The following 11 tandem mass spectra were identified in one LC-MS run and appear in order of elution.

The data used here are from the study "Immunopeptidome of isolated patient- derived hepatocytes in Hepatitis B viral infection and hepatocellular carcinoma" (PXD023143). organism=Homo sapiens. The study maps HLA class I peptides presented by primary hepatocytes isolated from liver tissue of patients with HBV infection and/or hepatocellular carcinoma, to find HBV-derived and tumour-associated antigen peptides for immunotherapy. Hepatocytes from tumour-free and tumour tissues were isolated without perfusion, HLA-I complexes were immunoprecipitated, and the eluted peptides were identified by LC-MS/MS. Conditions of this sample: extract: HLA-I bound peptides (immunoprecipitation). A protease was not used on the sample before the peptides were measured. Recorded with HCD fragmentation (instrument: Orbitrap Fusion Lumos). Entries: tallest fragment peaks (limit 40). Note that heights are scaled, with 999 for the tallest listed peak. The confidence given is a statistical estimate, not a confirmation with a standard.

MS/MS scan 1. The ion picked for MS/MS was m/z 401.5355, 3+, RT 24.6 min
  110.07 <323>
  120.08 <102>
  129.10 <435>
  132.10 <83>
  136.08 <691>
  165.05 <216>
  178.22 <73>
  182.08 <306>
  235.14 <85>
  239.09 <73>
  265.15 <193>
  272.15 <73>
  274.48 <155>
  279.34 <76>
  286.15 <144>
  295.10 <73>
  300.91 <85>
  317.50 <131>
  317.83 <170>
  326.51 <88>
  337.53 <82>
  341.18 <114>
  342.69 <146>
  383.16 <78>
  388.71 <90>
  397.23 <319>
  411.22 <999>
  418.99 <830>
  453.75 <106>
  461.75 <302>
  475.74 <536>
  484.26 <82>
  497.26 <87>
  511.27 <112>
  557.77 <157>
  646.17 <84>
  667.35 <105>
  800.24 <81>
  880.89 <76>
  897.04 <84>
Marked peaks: 182.08: y1; 286.15: b2; 342.69: b5++; 411.22: b6++; 475.74: b7++; 511.27: b8++; 667.35: b5-NH3; 110.07: imm(H); 136.08: imm(Y)
Call: RERELHEAY
Match probability: 99%
Not ruled out: -
Chemical formula: C51H79N17O17 | Mass error: +0.6 ppm | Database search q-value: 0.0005 | Protein: LIM and calponin homology domains-containing protein 1 (LIMCH1, Q9UPQ0) | Position in protein: 422-430 | Measured neutral mass: 1201.585 Da

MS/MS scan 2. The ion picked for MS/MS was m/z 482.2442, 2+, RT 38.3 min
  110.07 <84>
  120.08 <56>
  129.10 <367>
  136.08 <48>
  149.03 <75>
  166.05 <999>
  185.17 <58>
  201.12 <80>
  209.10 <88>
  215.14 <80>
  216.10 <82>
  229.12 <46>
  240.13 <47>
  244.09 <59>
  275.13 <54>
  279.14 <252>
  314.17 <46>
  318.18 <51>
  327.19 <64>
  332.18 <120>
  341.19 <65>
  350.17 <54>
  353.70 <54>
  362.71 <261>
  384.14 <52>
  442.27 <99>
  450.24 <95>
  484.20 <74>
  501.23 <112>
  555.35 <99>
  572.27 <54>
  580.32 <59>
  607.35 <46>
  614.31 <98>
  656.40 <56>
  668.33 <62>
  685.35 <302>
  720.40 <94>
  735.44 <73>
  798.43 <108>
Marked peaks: 166.05: y1; 279.14: y2; 350.17: y3; 720.40: y6; 244.09: b2; 501.23: b4; 614.31: b5; 685.35: b6; 798.43: b7; 215.14: y2-CH4SO; 656.40: y6-CH4SO; 484.20: b4-NH3; 668.33: b6-NH3; 216.10: a2; 450.24: parent-CH4SO++; 314.17: internal EIA; 442.27: internal KEIA
Call: NEKEIALM[Oxidation]
Match probability: 99%
Not ruled out: -
Chemical formula: C40H70N10O15S | Mass error: -0.5 ppm | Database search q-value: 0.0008 | Protein: Kynureninase (KYNU, Q16719) | Position in protein: 127-134 | Measured neutral mass: 962.474 Da

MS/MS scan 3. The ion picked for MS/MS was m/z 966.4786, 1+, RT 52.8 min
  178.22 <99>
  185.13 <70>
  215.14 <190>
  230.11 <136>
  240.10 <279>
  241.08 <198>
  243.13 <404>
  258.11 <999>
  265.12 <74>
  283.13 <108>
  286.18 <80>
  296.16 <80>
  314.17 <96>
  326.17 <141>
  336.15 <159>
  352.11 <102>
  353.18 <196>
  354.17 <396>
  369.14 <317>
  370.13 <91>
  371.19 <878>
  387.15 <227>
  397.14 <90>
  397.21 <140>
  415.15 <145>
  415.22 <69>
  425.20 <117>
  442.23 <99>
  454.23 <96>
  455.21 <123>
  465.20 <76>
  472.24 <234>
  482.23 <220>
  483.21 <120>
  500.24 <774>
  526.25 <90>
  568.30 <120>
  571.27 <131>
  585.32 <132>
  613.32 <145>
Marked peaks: 283.13: y2; 354.17: y3; 243.13: b2; 371.19: b3; 500.24: b4; 613.32: b5; 265.12: y2-H2O; 336.15: y3-H2O; 482.23: b4-H2O; 483.21: b4-NH3; 215.14: a2; 472.24: a4; 585.32: a5; 286.18: internal IAT; 296.16: internal EIA-H2O; 314.17: internal EIA; 369.14: internal EQE-H2O; 387.15: internal EQE; 415.22: internal EIAT; 442.23: internal QEIA
Call: LEQEIATY
Match probability: 99%
Not ruled out: -
Chemical formula: C43H67N9O16 | Mass error: +0.8 ppm | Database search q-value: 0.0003 | Measured neutral mass: 965.471 Da

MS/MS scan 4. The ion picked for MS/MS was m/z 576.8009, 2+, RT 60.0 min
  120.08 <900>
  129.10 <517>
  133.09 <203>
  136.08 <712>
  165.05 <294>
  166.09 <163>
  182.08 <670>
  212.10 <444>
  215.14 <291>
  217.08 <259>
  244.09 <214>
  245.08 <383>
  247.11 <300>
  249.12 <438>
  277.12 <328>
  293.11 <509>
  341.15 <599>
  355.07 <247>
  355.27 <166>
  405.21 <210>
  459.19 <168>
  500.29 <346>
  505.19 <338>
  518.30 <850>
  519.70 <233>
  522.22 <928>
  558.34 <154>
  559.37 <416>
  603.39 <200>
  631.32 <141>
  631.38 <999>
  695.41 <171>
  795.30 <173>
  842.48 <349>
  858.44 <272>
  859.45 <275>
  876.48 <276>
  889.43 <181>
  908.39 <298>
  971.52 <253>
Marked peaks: 182.08: y1; 522.22: y4; 876.48: y7; 277.12: b2; 405.21: b3; 518.30: b4; 631.38: b5; 842.48: b7; 971.52: b8; 293.11: y2-H2O; 505.19: y4-NH3; 859.45: y7-NH3; 500.29: b4-H2O; 249.12: a2; 603.39: a5; 212.10: internal PN; 244.09: internal NE; 341.15: internal PNE; 355.27: internal KIL; 120.08: imm(F); 136.08: imm(Y)
Call: FEKILPNEY
Match probability: 99%
Not ruled out: -
Chemical formula: C55H81N11O16 | Mass error: +0.8 ppm | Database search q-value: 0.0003 | Protein: ABC-type organic anion transporter ABCA8 (ABCA8, O94911) | Position in protein: 419-427 | Measured neutral mass: 1151.587 Da

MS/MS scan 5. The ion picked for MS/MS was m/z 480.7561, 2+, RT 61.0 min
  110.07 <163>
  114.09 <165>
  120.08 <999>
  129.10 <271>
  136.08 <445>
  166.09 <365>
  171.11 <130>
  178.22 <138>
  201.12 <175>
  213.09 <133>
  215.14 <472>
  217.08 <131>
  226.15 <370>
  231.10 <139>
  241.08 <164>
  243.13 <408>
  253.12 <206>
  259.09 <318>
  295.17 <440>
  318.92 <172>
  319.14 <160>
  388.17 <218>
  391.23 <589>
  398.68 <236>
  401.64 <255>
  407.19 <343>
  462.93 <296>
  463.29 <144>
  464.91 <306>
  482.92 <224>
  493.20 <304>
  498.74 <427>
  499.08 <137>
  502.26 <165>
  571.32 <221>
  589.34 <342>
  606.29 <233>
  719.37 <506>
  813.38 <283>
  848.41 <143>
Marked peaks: 166.09: y1; 391.23: y3; 589.34: y5; 295.17: y5++; 259.09: b2; 571.32: y5-H2O; 241.08: b2-H2O; 231.10: a2; 120.08: imm(F)
Call: EELPTPKF
Match probability: 98%
Not ruled out: -
Chemical formula: C45H69N9O14 | Mass error: +1.3 ppm | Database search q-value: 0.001 | Protein: EEF1A lysine methyltransferase 2 (EEF1AKMT2, Q5JPI9) | Position in protein: 211-218 | Measured neutral mass: 959.498 Da

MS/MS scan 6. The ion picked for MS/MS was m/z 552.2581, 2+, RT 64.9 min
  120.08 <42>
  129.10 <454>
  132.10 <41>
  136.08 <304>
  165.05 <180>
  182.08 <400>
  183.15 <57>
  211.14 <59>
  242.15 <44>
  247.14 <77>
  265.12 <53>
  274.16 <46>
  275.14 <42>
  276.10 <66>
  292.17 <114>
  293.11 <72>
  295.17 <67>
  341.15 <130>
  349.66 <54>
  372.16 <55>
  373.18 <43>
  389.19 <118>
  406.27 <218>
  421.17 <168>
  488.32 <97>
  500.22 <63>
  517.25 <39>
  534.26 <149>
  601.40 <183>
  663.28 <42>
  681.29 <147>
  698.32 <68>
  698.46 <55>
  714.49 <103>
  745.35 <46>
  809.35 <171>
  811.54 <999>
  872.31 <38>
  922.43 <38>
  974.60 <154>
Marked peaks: 182.08: y1; 295.17: y2; 293.11: b2; 421.17: b3; 534.26: b4; 681.29: b5; 809.35: b6; 922.43: b7; 663.28: b5-H2O; 745.35: b6-CH4SO; 265.12: a2; 389.19: internal QLM[Oxidation]; 517.25: internal QLM[Oxidation]Q; 136.08: imm(Y)
Call: YEQLM[Oxidation]QLY
Match probability: 99%
Not ruled out: -
Chemical formula: C50H74N10O16S | Mass error: +1.0 ppm | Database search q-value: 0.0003 | Protein: Small ribosomal subunit protein uS19 (RPS15, P62841) | Position in protein: 30-37 | Measured neutral mass: 1102.502 Da
Probable second peptide in the scan: KYPLLISRI [z=2] - 132.10: y1; 292.17: b2; 488.32: y4; 601.40: y5; 714.49: y6; 811.54: y7; 974.60: y8

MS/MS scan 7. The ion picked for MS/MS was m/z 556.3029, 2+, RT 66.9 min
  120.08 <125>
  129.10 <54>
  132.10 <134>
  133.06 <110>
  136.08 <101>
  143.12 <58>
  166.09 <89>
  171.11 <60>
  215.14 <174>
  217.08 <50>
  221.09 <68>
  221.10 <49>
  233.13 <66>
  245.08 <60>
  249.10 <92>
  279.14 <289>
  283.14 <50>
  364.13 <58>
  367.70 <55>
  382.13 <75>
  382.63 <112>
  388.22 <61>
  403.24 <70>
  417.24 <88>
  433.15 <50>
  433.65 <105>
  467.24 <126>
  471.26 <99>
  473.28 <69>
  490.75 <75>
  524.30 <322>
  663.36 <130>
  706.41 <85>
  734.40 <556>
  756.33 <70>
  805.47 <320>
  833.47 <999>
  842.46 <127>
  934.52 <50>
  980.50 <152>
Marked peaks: 132.10: y1; 279.14: y2; 467.24: b3; 663.36: b5; 734.40: b6; 367.70: b6++; 833.47: b7; 417.24: b7++; 980.50: b8; 490.75: b8++; 215.14: y2-CH4SO; 283.14: a2; 706.41: a6; 805.47: a7; 524.30: parent-CH4SO++; 143.12: internal VA-CO; 171.11: internal VA; 120.08: imm(F); 136.08: imm(Y)
Call: FYRPVAVM[Oxidation]L
Match probability: 99%
Not ruled out: -
Chemical formula: C53H82N12O12S | Mass error: +1.5 ppm | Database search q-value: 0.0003 | Protein: Transmembrane protein 47 (TMEM47, Q9BQJ4) | Position in protein: 111-119 | Measured neutral mass: 1110.591 Da

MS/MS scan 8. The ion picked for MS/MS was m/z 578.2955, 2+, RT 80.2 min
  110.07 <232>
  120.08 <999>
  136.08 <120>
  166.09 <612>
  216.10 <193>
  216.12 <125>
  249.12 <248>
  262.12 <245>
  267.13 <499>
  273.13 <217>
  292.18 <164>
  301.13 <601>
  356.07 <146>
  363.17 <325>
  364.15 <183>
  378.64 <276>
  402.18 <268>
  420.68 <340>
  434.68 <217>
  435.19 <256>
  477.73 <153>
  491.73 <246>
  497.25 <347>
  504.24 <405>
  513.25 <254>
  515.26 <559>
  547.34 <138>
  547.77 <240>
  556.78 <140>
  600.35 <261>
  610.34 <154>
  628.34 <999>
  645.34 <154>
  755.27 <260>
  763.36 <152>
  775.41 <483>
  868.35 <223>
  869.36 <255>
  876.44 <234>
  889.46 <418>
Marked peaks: 166.09: y1; 267.13: y2; 301.13: b2; 402.18: b3; 515.26: b4; 628.34: b5; 775.41: b6; 889.46: b7; 249.12: y2-H2O; 363.17: y3-H2O; 364.15: y3-NH3; 497.25: b4-H2O; 610.34: b5-H2O; 273.13: a2; 600.35: a5; 216.10: internal NT; 262.12: internal FN; 110.07: imm(H); 120.08: imm(F); 136.08: imm(Y)
Call: HYTIIFNTF
Match probability: 99%
Not ruled out: -
Chemical formula: C57H78N12O14 | Mass error: +0.3 ppm | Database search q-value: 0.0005 | Measured neutral mass: 1154.576 Da

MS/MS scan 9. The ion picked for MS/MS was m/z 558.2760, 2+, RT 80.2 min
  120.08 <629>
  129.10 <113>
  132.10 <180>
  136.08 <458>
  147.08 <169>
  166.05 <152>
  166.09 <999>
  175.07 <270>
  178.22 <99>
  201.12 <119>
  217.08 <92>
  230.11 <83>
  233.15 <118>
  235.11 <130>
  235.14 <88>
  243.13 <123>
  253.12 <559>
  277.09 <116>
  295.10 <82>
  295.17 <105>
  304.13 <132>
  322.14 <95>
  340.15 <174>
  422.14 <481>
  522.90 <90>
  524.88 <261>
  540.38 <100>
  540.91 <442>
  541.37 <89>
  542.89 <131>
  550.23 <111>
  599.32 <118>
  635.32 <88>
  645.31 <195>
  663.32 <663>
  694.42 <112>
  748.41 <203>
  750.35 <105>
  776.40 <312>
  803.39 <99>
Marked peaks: 166.09: y1; 253.12: y2; 340.15: y3; 694.42: y6; 422.14: b3; 550.23: b4; 663.32: b5; 776.40: b6; 235.11: y2-H2O; 322.14: y3-H2O; 599.32: b5-CH4SO; 645.31: b5-H2O; 635.32: a5; 748.41: a6; 147.08: internal SS-CO; 175.07: internal SS; 201.12: internal IS; 120.08: imm(F); 136.08: imm(Y)
Call: [Gln->pyro-Glu]-QYM[Oxidation]KIISSF
Match probability: 99%
Not ruled out: -
Chemical formula: C52H78N10O15S | Mass error: +0.5 ppm | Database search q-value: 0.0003 | Protein: Heat shock 70 kDa protein 4 (HSPA4, P34932) | Position in protein: 708-716 | Measured neutral mass: 1114.537 Da

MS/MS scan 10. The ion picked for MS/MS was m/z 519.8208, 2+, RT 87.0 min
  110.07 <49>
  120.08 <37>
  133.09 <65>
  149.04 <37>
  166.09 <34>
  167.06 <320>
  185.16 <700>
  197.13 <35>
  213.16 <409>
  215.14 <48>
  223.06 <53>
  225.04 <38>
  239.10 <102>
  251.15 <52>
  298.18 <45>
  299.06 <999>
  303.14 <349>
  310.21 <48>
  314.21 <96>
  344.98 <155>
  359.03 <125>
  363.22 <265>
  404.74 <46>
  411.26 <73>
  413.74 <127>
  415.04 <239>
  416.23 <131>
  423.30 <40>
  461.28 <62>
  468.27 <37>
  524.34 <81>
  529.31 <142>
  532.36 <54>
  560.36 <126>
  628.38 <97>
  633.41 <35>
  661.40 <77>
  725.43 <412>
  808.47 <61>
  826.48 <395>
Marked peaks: 166.09: y1; 303.14: y2; 416.23: y3; 529.31: y4; 628.38: y5; 725.43: y6; 363.22: y6++; 826.48: y7; 413.74: y7++; 213.16: b2; 314.21: b3; 411.26: b4; 808.47: y7-H2O; 404.74: y7-H2O++; 461.28: y8-H2O++; 185.16: a2; 197.13: internal PV; 215.14: internal IT; 251.15: internal LH; 298.18: internal TPV; 310.21: internal PVL; 423.30: internal PVLL; 560.36: internal PVLLH; 110.07: imm(H); 120.08: imm(F)
Call: VITPVLLHF
Match probability: 99%
Not ruled out: -
Chemical formula: C52H83N11O11 | Mass error: -0.3 ppm | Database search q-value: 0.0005 | Protein: Transmembrane protein 70, mitochondrial (TMEM70, Q9BUB7) | Position in protein: 153-161 | Measured neutral mass: 1037.627 Da

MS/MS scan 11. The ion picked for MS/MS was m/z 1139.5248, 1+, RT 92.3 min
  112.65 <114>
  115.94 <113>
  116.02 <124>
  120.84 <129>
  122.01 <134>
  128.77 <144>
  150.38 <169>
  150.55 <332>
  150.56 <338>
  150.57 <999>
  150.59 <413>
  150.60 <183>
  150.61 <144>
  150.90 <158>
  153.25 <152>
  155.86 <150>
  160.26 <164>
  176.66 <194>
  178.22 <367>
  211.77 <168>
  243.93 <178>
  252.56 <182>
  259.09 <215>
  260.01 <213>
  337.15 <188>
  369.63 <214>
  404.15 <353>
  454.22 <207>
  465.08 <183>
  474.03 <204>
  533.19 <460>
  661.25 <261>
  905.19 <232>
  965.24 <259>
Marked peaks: 404.15: b3; 533.19: b4; 661.25: b5
Call: [Gln->pyro-Glu]-QYEEQFVTL
Match probability: 90%
Not ruled out: -
Chemical formula: C53H74N10O18 | Mass error: -0.6 ppm | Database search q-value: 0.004 | Protein: Exportin-1 (XPO1, O14980) | Position in protein: 278-286 | Measured neutral mass: 1138.518 Da